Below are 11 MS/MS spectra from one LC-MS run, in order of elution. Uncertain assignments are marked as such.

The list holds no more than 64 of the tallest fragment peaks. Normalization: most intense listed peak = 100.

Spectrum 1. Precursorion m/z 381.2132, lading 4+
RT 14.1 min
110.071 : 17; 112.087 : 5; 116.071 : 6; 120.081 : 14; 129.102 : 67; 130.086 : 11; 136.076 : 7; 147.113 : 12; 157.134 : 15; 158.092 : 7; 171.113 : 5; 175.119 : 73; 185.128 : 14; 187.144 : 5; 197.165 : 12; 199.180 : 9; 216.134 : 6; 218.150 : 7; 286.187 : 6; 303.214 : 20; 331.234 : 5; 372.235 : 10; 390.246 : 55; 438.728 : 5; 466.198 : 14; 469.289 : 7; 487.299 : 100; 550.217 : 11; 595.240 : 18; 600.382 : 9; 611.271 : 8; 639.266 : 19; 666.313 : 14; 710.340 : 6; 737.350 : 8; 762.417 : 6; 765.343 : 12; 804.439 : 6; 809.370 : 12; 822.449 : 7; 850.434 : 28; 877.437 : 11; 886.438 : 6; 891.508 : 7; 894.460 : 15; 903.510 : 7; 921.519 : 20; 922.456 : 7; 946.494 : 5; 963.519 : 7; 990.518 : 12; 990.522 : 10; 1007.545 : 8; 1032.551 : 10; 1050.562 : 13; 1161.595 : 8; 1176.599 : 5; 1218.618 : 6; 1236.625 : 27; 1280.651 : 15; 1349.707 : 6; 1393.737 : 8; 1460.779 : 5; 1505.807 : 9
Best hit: KITEEVAIIPSKR plus a calcium ion in place of two protons (+37.947 Da), site not determined, probability 0.90
Identified fragments: 175.119: y1 | 303.214: y2 | 390.246: y3 | 487.299: y4 | 600.382: y5 | 1050.562: y9 | 1280.651: y11 | 1393.737: y12 | 639.266: b5 | 809.370: b7 | 922.456: b8 | 158.092: y1-NH3 | 286.187: y2-NH3 | 372.235: y3-H2O | 469.289: y4-H2O | 1032.551: y9-H2O | 1161.595: y10-H2O | 611.271: a5 | 894.460: a8 | 157.134: internal AI-CO | 171.113: internal VA | 185.128: internal AI | 216.134: internal SK | 112.087: Imm-R-NH3

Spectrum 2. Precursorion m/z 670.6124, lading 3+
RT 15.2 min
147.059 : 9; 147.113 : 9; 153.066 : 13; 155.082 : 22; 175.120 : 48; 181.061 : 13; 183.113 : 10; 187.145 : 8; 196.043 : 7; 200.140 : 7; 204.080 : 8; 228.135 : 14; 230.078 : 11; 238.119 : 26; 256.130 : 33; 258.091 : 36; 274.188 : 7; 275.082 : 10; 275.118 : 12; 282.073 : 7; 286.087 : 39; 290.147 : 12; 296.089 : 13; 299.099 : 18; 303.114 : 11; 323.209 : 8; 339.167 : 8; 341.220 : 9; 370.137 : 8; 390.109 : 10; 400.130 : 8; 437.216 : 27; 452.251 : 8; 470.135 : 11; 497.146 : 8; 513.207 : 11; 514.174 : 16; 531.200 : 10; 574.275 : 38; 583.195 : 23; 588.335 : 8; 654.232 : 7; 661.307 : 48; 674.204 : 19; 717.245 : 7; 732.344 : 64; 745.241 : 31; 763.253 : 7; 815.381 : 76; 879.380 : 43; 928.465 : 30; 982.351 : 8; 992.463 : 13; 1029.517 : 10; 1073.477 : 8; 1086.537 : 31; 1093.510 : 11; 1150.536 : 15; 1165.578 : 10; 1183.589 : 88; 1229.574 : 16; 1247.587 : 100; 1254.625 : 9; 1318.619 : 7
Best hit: QC(+71.04)DNC(+57.02)APGTLM(+15.99)ASHFDR, probability 0.75
Identified fragments: 175.120: y1 | 290.147: y2 | 437.216: y3 | 574.275: y4 | 661.307: y5 | 732.344: y6 | 879.380: y7 | 992.463: y8 | 1093.510: y9 | 1150.536: y10 | 1247.587: y11 | 1318.619: y12 | 303.114: b2 | 763.253: b6 | 815.381: y7-CH4SO | 928.465: y8-CH4SO | 1029.517: y9-CH4SO | 1086.537: y10-CH4SO | 1183.589: y11-CH4SO | 1229.574: y11-H2O | 1254.625: y12-CH4SO | 286.087: b2-NH3 | 400.130: b3-H2O | 514.174: b4-H2O | 674.204: b5-H2O | 745.241: b6-H2O | 275.118: a2 | 155.082: internal PG | 230.078: internal DN | 238.119: internal PGT-H2O | 256.130: internal PGT | 275.082: internal NC(+57.02) | 390.109: internal DNC(+57.02)

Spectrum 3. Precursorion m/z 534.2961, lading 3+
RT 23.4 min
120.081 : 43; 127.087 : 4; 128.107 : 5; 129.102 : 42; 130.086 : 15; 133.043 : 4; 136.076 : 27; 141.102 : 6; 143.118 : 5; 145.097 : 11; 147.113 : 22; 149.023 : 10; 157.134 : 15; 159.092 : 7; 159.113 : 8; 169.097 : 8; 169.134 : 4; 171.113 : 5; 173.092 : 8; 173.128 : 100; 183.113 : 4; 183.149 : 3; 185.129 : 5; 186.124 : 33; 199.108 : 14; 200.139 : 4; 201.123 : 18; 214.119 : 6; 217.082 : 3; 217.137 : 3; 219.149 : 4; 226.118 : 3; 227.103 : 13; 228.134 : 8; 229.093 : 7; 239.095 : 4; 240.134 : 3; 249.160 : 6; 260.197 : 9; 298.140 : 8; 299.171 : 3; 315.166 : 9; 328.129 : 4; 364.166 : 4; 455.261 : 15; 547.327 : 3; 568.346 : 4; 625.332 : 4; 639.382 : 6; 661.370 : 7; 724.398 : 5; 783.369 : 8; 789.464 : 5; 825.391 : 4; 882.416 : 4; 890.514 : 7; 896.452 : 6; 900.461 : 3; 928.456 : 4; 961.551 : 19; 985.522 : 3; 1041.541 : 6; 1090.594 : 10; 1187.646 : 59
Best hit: SLNVPEATKNC(+71.04)LLK, probability 0.75
Identified fragments: 147.113: y1 | 260.197: y2 | 547.327: y4 | 661.370: y5 | 789.464: y6 | 890.514: y7 | 961.551: y8 | 1090.594: y9 | 1187.646: y10 | 201.123: b2 | 315.166: b3 | 129.102: y1-H2O | 130.086: y1-NH3 | 183.113: b2-H2O | 298.140: b3-NH3 | 173.128: a2 | 145.097: internal AT-CO | 173.092: internal AT | 186.124: internal NV-CO | 199.108: internal PE-CO | 200.139: internal LN-CO | 214.119: internal NV | 227.103: internal PE | 228.134: internal LN

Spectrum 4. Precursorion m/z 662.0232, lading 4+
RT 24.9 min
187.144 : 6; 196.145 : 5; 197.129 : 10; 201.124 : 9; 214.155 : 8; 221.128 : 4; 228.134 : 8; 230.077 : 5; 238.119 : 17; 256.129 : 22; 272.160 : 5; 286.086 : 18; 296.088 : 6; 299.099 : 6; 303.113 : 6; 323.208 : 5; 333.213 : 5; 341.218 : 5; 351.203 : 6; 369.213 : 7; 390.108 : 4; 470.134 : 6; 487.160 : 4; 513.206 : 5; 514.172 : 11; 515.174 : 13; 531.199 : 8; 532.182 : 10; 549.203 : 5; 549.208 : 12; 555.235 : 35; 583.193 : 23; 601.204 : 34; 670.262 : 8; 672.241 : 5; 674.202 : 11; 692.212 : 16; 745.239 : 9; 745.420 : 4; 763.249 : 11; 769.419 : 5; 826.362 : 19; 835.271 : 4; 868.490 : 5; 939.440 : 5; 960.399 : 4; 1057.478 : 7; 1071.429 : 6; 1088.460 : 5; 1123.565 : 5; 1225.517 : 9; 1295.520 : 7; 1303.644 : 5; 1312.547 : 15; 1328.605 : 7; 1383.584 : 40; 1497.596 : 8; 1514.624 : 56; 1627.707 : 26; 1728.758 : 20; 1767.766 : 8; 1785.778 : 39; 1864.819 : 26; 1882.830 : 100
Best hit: QC(+71.04)DNC(+57.02)APGTLMASHFDRDYC(+57.02)GR, probability 0.75
Identified fragments: 555.235: y4 | 670.262: y5 | 826.362: y6 | 1088.460: y8 | 1225.517: y9 | 1312.547: y10 | 1383.584: y11 | 1514.624: y12 | 1627.707: y13 | 1728.758: y14 | 1785.778: y15 | 1882.830: y16 | 303.113: b2 | 532.182: b4 | 692.212: b5 | 763.249: b6 | 1071.429: y8-NH3 | 1295.520: y10-NH3 | 1497.596: y12-NH3 | 1767.766: y15-H2O | 1864.819: y16-H2O | 286.086: b2-NH3 | 514.172: b4-H2O | 674.202: b5-H2O | 745.239: b6-H2O | 230.077: internal DN | 238.119: internal PGT-H2O | 256.129: internal PGT | 272.160: internal GTL | 369.213: internal PGTL | 390.108: internal DNC(+57.02)

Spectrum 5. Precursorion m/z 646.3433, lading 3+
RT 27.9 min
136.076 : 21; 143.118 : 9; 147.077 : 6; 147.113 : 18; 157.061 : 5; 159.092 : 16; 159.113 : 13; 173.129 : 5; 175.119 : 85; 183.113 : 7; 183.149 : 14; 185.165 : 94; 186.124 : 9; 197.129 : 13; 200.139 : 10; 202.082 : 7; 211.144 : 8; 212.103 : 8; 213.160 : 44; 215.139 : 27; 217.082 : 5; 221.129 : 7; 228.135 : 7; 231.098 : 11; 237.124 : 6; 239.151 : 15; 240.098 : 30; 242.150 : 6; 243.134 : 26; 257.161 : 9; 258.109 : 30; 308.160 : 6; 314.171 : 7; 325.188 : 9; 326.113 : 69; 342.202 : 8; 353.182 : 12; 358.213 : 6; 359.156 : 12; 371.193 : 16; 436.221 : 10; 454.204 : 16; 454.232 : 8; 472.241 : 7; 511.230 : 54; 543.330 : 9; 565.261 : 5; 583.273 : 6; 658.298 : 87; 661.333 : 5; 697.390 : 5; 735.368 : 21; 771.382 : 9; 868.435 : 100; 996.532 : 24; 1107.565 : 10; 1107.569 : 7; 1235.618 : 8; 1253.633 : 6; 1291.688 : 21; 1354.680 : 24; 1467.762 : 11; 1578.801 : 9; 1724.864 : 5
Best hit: VLEQLTEQKPIFGKC(+47.98)R, probability 0.90
Identified fragments: 175.119: y1 | 326.113: y2 | 454.204: y3 | 511.230: y4 | 658.298: y5 | 771.382: y6 | 868.435: y7 | 996.532: y8 | 1253.633: y10 | 1354.680: y11 | 1467.762: y12 | 1724.864: y14 | 213.160: b2 | 342.202: b3 | 1107.565: y9-NH3 | 1235.618: y10-H2O | 1578.801: y13-NH3 | 185.165: a2 | 183.149: internal PI-CO | 186.124: internal GK | 197.129: internal LT-H2O | 211.144: internal PI | 215.139: internal LT | 231.098: internal TE | 240.098: internal EQ-H2O | 242.150: internal QL | 243.134: internal LE | 257.161: internal QK | 258.109: internal EQ | 353.182: internal LEQ-H2O | 358.213: internal PIF | 359.156: internal TEQ | 371.193: internal LEQ | 472.241: internal EQLT | 543.330: internal PIFGK

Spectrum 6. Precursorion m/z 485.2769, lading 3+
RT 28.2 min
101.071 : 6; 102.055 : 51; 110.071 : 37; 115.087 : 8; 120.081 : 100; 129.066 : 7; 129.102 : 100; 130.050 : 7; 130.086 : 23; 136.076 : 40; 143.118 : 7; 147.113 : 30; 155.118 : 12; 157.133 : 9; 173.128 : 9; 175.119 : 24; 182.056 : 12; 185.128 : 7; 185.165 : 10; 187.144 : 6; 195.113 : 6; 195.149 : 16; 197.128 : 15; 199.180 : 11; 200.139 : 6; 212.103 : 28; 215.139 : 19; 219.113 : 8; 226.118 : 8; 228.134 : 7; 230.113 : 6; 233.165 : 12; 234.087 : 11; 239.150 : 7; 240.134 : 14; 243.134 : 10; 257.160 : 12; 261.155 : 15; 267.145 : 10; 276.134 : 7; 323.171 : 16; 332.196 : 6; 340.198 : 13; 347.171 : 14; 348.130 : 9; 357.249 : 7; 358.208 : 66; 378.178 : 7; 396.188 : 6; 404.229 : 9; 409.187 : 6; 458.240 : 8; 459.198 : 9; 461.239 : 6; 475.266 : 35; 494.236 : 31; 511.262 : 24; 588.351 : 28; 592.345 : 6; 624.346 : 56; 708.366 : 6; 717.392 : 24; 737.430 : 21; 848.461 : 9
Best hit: KQFALEILH(+15.99)PNK, probability 0.75
Identified fragments: 147.113: y1 | 261.155: y2 | 358.208: y3 | 511.262: y4 | 624.346: y5 | 737.430: y6 | 257.160: b2 | 404.229: b3 | 475.266: b4 | 588.351: b5 | 717.392: b6 | 129.102: y1-H2O | 130.086: y1-NH3 | 340.198: y3-H2O | 494.236: y4-NH3 | 848.461: y7-H2O | 239.150: b2-H2O | 240.134: b2-NH3 | 120.081: b2-H2O 2+ | 458.240: b4-NH3 | 157.133: internal AL-CO | 185.128: internal AL | 212.103: internal PN | 215.139: internal LE-CO | 219.113: internal FA | 243.134: internal LE | 267.145: internal LH(+15.99) | 276.134: internal QF | 332.196: internal FAL | 347.171: internal QFA | 461.239: internal FALE | 101.071: Imm-Q | 102.055: Imm-E | 110.071: Imm-H

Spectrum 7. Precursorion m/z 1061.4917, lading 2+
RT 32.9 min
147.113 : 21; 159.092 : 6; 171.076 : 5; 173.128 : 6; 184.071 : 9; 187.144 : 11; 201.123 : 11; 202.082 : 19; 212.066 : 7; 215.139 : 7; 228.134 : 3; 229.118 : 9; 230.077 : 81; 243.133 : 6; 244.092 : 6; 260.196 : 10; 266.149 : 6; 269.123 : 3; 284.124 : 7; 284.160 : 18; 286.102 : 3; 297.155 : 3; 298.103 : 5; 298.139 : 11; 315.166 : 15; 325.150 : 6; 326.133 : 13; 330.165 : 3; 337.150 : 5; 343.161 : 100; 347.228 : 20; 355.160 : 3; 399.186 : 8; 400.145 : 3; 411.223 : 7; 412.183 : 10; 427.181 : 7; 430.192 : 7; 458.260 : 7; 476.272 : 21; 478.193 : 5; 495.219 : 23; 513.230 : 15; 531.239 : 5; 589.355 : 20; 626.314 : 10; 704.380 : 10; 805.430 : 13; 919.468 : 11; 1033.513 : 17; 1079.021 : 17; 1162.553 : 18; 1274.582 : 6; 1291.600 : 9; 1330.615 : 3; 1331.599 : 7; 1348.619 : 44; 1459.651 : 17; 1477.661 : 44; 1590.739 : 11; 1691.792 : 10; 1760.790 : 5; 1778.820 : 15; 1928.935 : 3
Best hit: NDISTIEGEENNTDIESIK with an M+1 precursor, probability 0.99
Identified fragments: 147.113: y1 | 260.196: y2 | 347.228: y3 | 476.272: y4 | 589.355: y5 | 704.380: y6 | 805.430: y7 | 919.468: y8 | 1033.513: y9 | 1162.553: y10 | 1291.600: y11 | 1348.619: y12 | 1477.661: y13 | 1590.739: y14 | 1691.792: y15 | 1778.820: y16 | 230.077: b2 | 343.161: b3 | 430.192: b4 | 531.239: b5 | 458.260: y4-H2O | 1274.582: y11-NH3 | 1330.615: y12-H2O | 1331.599: y12-NH3 | 1459.651: y13-H2O | 212.066: b2-H2O | 325.150: b3-H2O | 326.133: b3-NH3 | 412.183: b4-H2O | 513.230: b5-H2O | 626.314: b6-H2O | 202.082: a2 | 315.166: a3 | 173.128: internal IS-CO | 187.144: internal TI-CO | 201.123: internal IS | 215.139: internal TI | 229.118: internal DI | 243.133: internal IE | 244.092: internal EN | 330.165: internal TDI

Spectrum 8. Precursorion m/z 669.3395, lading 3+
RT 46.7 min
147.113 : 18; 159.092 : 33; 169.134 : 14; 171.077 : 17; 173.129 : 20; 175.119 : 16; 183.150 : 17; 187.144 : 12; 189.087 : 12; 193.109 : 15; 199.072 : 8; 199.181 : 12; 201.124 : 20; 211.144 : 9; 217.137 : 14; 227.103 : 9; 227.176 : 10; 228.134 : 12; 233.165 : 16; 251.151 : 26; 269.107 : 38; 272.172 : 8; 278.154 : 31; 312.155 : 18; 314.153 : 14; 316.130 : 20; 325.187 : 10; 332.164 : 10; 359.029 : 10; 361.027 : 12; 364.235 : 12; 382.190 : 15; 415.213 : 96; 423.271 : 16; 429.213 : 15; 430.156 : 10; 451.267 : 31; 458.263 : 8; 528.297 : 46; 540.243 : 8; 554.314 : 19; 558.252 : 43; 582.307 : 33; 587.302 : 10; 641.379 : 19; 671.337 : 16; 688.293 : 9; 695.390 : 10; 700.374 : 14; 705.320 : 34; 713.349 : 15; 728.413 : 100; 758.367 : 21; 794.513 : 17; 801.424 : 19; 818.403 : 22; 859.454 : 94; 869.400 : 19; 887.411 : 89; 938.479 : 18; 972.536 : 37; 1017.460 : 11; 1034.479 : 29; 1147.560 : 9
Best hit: N(+0.98)TIKEGNEFLMSILHMK, probability 0.98
Identified fragments: 147.113: y1 | 278.154: y2 | 415.213: y3 | 528.297: y4 | 641.379: y5 | 728.413: y6 | 859.454: y7 | 972.536: y8 | 458.263: b4 | 587.302: b5 | 758.367: b7 | 887.411: b8 | 1034.479: b9 | 1147.560: b10 | 199.072: b2-H2O | 312.155: b3-H2O | 314.153: b6-NH3 2+ | 869.400: b8-H2O | 1017.460: b9-NH3 | 189.087: a2 | 173.129: internal SI-CO | 199.181: internal IL-CO | 201.124: internal SI | 227.176: internal IL | 251.151: internal LH | 269.107: internal HM | 332.164: internal LMS | 364.235: internal ILH | 382.190: internal LHM | 430.156: internal EGNE | 451.267: internal SILH

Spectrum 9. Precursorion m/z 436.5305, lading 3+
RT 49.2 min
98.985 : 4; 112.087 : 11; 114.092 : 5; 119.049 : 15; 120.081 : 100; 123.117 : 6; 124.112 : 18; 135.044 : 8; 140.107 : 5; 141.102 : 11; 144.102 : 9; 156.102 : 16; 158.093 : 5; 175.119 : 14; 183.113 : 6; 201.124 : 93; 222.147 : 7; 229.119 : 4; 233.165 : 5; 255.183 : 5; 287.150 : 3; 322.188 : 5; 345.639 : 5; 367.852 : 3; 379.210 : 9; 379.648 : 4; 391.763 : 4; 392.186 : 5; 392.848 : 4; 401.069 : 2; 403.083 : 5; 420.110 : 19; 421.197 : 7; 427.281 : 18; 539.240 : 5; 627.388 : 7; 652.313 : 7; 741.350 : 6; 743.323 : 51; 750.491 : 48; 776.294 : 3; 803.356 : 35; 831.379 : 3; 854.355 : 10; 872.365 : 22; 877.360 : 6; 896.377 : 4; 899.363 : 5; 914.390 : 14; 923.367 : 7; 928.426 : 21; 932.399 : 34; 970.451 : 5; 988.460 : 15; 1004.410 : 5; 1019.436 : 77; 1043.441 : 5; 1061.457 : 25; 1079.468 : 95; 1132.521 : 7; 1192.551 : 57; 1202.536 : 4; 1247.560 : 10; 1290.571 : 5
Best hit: unidentified

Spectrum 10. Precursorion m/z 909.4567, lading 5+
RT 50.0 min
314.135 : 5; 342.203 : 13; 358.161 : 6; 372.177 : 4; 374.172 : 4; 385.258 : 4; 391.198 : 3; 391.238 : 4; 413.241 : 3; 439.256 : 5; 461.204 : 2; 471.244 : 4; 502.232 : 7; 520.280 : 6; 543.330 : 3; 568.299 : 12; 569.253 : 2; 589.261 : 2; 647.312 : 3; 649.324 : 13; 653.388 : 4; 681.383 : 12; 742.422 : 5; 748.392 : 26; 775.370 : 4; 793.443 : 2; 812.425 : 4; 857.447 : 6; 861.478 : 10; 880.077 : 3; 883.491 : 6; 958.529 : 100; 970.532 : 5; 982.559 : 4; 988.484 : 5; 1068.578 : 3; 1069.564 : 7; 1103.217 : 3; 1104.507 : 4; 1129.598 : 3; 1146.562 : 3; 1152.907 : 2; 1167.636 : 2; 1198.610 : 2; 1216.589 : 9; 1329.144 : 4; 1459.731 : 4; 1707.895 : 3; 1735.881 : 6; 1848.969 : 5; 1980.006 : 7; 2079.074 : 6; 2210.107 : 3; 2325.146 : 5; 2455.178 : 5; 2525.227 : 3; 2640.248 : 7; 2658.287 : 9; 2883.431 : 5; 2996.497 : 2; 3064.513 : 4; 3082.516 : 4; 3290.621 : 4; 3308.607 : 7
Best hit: ILDLANKDVANLSGC(+57.02)HIM(+15.99)VMDEADKLLSPEFQPIVEELMK with an M+1 precursor, probability 0.40; ILDLANKDVANLSGC(+57.02)HIMVM(+15.99)DEADKLLSPEFQPIVEELMK with an M+1 precursor, probability 0.40; ILDLANKDVANLSGC(+57.02)H(+15.99)IMVMDEADKLLSPEFQPIVEELMK with an M+1 precursor, probability 0.10
Identified fragments for the first candidate: 391.238: y3 | 520.280: y4 | 649.324: y5 | 748.392: y6 | 861.478: y7 | 958.529: y8 | 342.203: b3 | 883.491: b8 | 982.559: b9 | 1167.636: b11 | 2883.431: b26 | 2996.497: b27 | 1152.907: b31 3+ | 1068.578: y9-H2O | 1069.564: y9-NH3 | 314.135: internal SPE | 358.161: internal VEE | 372.177: internal EEL | 374.172: internal PEF | 413.241: internal LDLA | 439.256: internal PIVE | 461.204: internal SPEF | 471.244: internal IVEE | 502.232: internal PEFQ | 568.299: internal PIVEE | 681.383: internal PIVEEL

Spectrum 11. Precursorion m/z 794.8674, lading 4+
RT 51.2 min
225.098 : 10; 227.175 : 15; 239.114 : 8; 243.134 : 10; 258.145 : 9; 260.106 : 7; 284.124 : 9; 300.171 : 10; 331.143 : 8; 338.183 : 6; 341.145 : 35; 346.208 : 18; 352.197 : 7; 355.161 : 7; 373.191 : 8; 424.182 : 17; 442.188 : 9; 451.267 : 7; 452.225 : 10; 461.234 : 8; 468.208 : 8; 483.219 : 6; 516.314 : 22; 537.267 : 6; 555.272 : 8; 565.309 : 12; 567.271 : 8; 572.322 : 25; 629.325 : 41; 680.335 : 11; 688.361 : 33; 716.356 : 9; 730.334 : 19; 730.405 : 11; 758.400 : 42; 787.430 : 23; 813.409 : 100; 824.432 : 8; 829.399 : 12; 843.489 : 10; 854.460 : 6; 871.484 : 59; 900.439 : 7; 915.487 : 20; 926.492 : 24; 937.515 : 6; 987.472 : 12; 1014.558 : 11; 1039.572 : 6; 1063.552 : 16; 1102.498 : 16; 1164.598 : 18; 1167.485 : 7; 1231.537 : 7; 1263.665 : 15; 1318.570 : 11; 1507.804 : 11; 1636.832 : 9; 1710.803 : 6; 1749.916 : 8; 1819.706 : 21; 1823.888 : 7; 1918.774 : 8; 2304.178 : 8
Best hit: HSNLIDENDEWIAEDVMLVQVGDILDR with a calcium ion in place of two protons (+37.947 Da); the site is not settled, probability 0.90
Identified fragments: 516.314: y4 | 688.361: y6 | 787.430: y7 | 915.487: y8 | 1014.558: y9 | 1710.803: y15 | 1823.888: y16 | 225.098: b2 | 452.225: b4 | 565.309: b5 | 680.335: b6 | 1167.485: b10 | 1819.706: b15 | 1918.774: b16

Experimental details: The sample was sourced from Plasmodium falciparum 3D7. Co-immunoprecipitation of HA-tagged PfMed31 from P. falciparum 3D7 parasites; bound proteins analysed by LC-MS/MS on a Q Exactive. Recorded for this sample: strain: 3D7; genotype: PfMed31 HA-tagged; treatment: bait: PfMed31-HA. Peptides were generated by digestion with trypsin. Instrument for these spectra: Q Exactive.